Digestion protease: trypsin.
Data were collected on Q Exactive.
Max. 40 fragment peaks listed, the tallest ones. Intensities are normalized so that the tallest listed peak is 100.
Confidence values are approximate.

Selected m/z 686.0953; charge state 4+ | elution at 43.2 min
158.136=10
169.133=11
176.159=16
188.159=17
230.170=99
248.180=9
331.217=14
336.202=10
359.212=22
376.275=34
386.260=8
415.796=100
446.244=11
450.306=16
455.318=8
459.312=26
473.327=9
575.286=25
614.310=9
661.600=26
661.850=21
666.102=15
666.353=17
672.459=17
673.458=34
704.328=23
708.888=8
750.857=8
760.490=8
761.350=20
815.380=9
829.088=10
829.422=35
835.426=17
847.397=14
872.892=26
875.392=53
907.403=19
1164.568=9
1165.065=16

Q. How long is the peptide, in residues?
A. It contains 18 residues.

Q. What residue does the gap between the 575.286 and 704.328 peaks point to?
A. Spacing 129.042 -> glutamate (E), residue mass 129.043.

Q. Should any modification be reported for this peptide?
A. Yes, report a TMT 6/10/11-plex tag on the N-terminus, phosphorylation on S15, a TMT 6/10/11-plex tag on K17 and a TMT 6/10/11-plex tag on K18.

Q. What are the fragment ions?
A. 376.275 = y1 +K[+229.1629] | 415.796 = y3++ +PK[+229.1629] | 359.212 = b1 +[+229.1629]-E | 446.244 = b2 +S | 575.286 = b3 +E | 704.328 = b4 +E | 761.350 = b5 +G | 875.392 = b6 +N | 614.310 = b9++ +PVR | 750.857 = b12++ +GSE | 815.380 = b13++ +E | 872.892 = b14++ +D | 450.306 = y4-H3PO4++ | 708.888 = y9-H3PO4++ | 907.403 = b15-H3PO4++ | 331.217 = a1 | 847.397 = a6 | 661.600 = precursor-H3PO4++++ | 455.318 = PK[+229.1629] internal | 230.170 = intact tag | 661.850 = precursor-H3PO4++++ isotope

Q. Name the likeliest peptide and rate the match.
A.
  [+229.1629]-ESEEGNPVRGSEEDS[+79.9663]PK[+229.1629]K[+229.1629], very strong

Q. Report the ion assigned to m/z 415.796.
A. m/z 415.796 is identified as y3++, representing the last 3 residues (PKK), charge 2+.